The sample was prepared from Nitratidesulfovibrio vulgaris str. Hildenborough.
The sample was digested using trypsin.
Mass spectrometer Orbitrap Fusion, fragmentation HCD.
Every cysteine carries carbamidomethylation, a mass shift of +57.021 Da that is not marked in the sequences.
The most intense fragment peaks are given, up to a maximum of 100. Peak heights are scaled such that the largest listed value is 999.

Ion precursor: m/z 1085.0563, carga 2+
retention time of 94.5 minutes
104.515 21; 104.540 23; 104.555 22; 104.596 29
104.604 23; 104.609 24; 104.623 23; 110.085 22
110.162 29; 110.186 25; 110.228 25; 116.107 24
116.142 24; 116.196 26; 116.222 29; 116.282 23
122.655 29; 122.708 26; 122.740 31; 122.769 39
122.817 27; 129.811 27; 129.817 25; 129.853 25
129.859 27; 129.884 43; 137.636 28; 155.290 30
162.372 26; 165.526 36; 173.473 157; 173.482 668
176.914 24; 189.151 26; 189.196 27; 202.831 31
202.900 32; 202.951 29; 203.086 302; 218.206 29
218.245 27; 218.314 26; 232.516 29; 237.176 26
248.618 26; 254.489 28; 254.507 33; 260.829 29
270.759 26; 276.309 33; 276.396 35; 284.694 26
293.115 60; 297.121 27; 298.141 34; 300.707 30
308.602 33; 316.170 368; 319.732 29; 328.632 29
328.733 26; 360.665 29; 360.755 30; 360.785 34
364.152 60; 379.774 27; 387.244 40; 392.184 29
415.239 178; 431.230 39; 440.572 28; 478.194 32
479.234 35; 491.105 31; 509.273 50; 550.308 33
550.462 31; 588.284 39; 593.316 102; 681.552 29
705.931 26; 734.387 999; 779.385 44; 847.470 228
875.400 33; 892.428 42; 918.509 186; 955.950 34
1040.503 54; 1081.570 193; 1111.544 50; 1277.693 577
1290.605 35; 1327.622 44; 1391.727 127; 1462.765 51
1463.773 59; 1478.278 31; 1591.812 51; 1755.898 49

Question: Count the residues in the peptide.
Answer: 20 residues.

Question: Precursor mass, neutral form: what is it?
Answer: Subtract 1.00728 from the m/z and multiply the result by 2: 2168.098 Da.

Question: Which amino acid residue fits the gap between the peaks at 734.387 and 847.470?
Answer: The two peaks differ by 113.083; this matches leucine or isoleucine (L/I), residue mass 113.084.

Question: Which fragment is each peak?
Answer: 203.086 b2 | 293.115 int(YE) | 316.170 b3 | 364.152 int(YEA) | 387.244 a4 | 392.184 int(VYE) | 415.239 b4 | 431.230 int(PVYA) | 478.194 int(YEAN) | 509.273 y5 | 588.284 int(PQGSAF) | 734.387 y7 | 847.470 y8 | 875.400 b8-NH3 | 892.428 b8 | 918.509 y9 | 1081.570 y10 | 1277.693 y12 | 1391.727 y13 | 1462.765 y14 | 1463.773 y14 13C | 1591.812 y15

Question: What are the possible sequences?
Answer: AMLVYEANPVYALPQGSAFK
Match probability: 99%
Other possibilities: nothing close

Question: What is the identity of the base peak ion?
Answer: The annotation at m/z 734.387 is y7, which stands for the last 7 residues (PQGSAFK), charge 1+.

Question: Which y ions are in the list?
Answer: y5, y7, y8, y9, y10, y12, y13, y14 and y15.

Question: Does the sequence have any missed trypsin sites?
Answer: None present.

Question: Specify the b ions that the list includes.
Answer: b2, b3, b4 and b8.